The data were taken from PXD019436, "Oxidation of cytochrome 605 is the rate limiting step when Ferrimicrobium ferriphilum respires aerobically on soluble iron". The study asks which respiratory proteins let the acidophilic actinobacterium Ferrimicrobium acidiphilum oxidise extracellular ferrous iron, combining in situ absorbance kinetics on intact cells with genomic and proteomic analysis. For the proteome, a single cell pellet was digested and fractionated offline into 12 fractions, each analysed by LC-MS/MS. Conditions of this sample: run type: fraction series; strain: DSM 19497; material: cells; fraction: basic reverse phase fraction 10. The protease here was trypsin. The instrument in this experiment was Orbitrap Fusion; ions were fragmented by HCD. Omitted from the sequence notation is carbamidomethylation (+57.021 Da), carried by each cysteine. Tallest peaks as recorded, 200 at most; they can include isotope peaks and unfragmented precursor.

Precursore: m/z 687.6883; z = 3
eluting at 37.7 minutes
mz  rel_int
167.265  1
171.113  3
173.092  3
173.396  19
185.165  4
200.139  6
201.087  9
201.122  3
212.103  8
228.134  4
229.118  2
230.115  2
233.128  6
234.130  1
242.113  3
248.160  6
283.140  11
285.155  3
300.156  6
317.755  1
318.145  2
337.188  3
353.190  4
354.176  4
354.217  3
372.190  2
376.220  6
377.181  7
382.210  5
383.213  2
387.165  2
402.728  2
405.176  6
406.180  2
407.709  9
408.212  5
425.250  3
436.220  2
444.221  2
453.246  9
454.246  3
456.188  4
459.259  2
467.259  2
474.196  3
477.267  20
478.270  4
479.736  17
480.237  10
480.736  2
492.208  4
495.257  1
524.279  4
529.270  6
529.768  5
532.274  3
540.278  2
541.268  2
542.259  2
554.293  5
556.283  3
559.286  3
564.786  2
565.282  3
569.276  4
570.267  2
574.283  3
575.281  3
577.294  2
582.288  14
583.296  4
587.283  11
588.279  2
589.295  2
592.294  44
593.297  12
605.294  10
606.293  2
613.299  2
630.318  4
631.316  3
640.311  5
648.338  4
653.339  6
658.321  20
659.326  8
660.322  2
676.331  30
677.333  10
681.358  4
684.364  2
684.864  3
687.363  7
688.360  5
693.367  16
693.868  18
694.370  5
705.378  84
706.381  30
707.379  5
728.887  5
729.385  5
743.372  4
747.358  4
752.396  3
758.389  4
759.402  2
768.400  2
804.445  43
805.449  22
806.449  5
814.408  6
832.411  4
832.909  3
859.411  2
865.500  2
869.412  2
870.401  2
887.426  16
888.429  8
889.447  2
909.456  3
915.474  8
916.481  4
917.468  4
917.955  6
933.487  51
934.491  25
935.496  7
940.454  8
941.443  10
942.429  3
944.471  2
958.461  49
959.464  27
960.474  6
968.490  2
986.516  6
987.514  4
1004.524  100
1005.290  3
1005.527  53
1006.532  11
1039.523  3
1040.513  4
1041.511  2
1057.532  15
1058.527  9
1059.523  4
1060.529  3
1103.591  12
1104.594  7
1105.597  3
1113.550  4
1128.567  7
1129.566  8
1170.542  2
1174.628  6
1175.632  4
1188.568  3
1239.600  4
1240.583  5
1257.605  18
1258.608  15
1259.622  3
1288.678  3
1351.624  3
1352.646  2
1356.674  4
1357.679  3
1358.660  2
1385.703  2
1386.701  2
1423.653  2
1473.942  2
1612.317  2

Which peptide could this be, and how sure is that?
SGPYSLAPNAVAEVIDTQTK (99%)

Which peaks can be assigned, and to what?
y9 (1004.524); y6 (705.378); y9 isotope (1005.527); y8 (933.487); b10 (958.461); y5 (592.294); y7 (804.445); b7 (676.331); y6 isotope (706.381); b10 isotope (959.464); y8 isotope (934.491); y7 isotope (805.449); y4 (477.267); b7-H2O (658.321); y13++ isotope (693.868); b13 (1257.605); b9 (887.426); y13++ (693.367); b13 isotope (1258.608); b11 (1057.532); int(PNAVAE) (582.288); y5 isotope (593.297); y10 (1103.591); int(APN) (283.140); b6-H2O (587.283); y9 2nd isotope (1006.532); b6 (605.294); b10-NH3 (941.443); b7 isotope (677.333); int(AE) (201.087); b11 isotope (1058.527); int(PNAVA) (453.246); b7-H2O isotope (659.326); b9 isotope (888.429); b12 isotope (1129.566); int(PN) (212.103); b10-H2O (940.454); y8-H2O (915.474); b12 (1128.567); y8 2nd isotope (935.496); a4 (377.181); y10 isotope (1104.594); y11 (1174.628); b10 2nd isotope (960.474); int(VAE) (300.156); y2 (248.160); y9-H2O (986.516); b4 (405.176); y3 (376.220); y14++ (728.887); y14++ isotope (729.385); int(PNAV) (382.210); y7 2nd isotope (806.449); y6 2nd isotope (707.379); b13-NH3 (1240.583); y13++ 2nd isotope (694.370); y9-H2O isotope (987.514); y6++ (353.190); b13-H2O (1239.600); b11 2nd isotope (1059.523); b14 (1356.674); b11-NH3 (1040.513); int(PNAVAE) isotope (583.296); y4 isotope (478.270); int(APNA) (354.176); b5 (492.208); y11 isotope (1175.632); y8-H2O isotope (916.481); a7 (648.338); int(PYSLA) (532.274); b11-H2O (1039.523); b14 isotope (1357.679); b5-H2O (474.196); b13 2nd isotope (1259.622); b3 (242.113); y13-H2O++ isotope (684.864); int(NAV) (285.155); y12 (1288.678); int(SL) (201.122); int(PNAVA) isotope (454.246); y10 2nd isotope (1105.597); y5-H2O (574.283); int(AV) (171.113); int(AE-CO) (173.092); b11 3rd isotope (1060.529); b6 isotope (606.293); y13-H2O++ (684.364); y7++ (402.728); b9-NH3 (870.401); b11-NH3 isotope (1041.511); int(EV) (229.118); b9-H2O (869.412); y4-H2O (459.259); a6 (577.294); b4-H2O (387.165); int(GPY) (318.145); b4 isotope (406.180); int(TQ) (230.115); int(PNAV) isotope (383.213)

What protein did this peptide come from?
Uncharacterized protein (FEAC_09450, A0A0D8FVC6), residues 116 to 135.

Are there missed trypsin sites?
Missed cleavages: none.

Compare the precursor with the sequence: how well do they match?
With a calculated m/z of 687.6881, the error comes to +0.2 ppm.